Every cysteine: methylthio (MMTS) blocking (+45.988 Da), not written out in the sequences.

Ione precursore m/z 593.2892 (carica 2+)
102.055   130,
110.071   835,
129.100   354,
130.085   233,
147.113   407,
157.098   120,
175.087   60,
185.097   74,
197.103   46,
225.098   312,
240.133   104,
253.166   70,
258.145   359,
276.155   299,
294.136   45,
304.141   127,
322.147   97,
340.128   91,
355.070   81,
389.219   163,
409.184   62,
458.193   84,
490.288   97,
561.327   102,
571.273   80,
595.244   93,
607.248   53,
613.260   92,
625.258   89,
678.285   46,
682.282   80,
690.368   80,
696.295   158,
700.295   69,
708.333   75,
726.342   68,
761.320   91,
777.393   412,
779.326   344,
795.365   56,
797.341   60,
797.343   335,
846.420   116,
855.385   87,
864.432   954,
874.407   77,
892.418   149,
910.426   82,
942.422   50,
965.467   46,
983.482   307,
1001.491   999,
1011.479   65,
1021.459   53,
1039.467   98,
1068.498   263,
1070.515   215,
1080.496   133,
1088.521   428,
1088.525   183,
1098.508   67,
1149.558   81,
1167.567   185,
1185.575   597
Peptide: PSHSSEATIEK (prob. 0.99)
Chemical formula: C49H80N14O20 | Calculated monoisotopic mass: 1184.5673 Da | Precursor error: -2.9 ppm | Share of listed intensity explained: 73% | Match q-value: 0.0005 | Measured neutral mass: 1184.564 Da | Residues the ladder does not order: none
Assigned peaks: 1001.491 (y9) | 864.432 (y8) | 110.071 (immonium H) | 1185.575 (prec) | 1088.521 (y10) | 777.393 (y7) | 147.113 (y1) | 258.145 (y2-H2O) | 779.326 (b8-H2O) | 797.343 (b8) | 225.098 (SH internal) | 983.482 (y9-H2O) | 276.155 (y2) | 130.085 (y1-NH3) | 1070.515 (y10-H2O) | 696.295 (b7) | 892.418 (b9-H2O) | 102.055 (immonium E) | 304.141 (b3-H2O) | 157.098 (a2) | 846.420 (y8-H2O) | 561.327 (y5) | 1039.467 (b10) | 490.288 (y4) | 625.258 (b6) | 910.426 (b9) | 690.368 (y6) | 1011.479 (a10) | 409.184 (b4) | 607.248 (b6-H2O) | 1021.459 (b10-H2O) | 678.285 (b7-H2O) | 197.103 (SH-CO internal)

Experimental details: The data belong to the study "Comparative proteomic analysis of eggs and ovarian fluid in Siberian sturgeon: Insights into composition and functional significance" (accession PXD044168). The sample under study is from Acipenser baerii. The proteins had been digested by trypsin. The mass spectrometer used for acquisition was Orbitrap Exploris 480.